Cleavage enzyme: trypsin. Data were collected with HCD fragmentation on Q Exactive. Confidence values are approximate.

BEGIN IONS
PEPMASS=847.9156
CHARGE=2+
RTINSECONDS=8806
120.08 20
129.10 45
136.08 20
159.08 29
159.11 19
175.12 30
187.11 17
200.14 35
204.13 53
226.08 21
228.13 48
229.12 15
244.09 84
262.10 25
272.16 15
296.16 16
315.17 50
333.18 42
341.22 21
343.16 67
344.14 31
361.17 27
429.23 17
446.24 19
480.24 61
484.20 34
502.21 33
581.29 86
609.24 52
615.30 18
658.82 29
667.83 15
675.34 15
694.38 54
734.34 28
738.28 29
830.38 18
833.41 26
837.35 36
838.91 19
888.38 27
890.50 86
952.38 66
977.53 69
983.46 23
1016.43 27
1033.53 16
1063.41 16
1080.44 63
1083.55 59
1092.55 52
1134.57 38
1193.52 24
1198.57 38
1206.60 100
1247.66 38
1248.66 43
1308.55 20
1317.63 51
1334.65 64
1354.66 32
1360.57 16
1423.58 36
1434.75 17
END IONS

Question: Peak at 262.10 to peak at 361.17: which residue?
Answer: The gap amounts to 99.07; the matching residue is valine (V) at residue mass 99.07.

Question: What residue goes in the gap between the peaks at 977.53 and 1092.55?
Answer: The observed gap, 115.02, agrees with the residue mass of aspartate (D), 115.03.

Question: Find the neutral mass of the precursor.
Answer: A neutral mass of 1693.817 Da follows from (m/z − 1.00728) × 2.

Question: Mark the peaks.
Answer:
m/z 204.13: y2 +GK
m/z 333.18: y3 +E
m/z 480.24: y4 +F
m/z 581.29: y5 +T
m/z 694.38: y6 +L
m/z 890.50: y8 +PV
m/z 977.53: y9 +S
m/z 1092.55: y10 +D
m/z 1206.60: y11 +N
m/z 1334.65: y12 +Q
m/z 667.83: y12++
m/z 262.10: b3 +SSS
m/z 361.17: b4 +V
m/z 129.10: y1-H2O
m/z 187.11: y2-NH3
m/z 315.17: y3-H2O
m/z 1317.63: y12-NH3
m/z 658.82: y12-H2O++
m/z 244.09: b3-H2O
m/z 343.16: b4-H2O
m/z 838.91: prec-H2O++
m/z 200.14: internal VQ-CO
m/z 228.13: internal VQ
m/z 120.08: imm F

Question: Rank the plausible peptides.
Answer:
#1 SSSVQNDSPVLTFEGK | 99%

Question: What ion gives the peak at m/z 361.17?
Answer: The signal at m/z 361.17 is annotated b4: the first 4 residues (SSSV), charge 1+.

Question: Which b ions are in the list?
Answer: b3 and b4.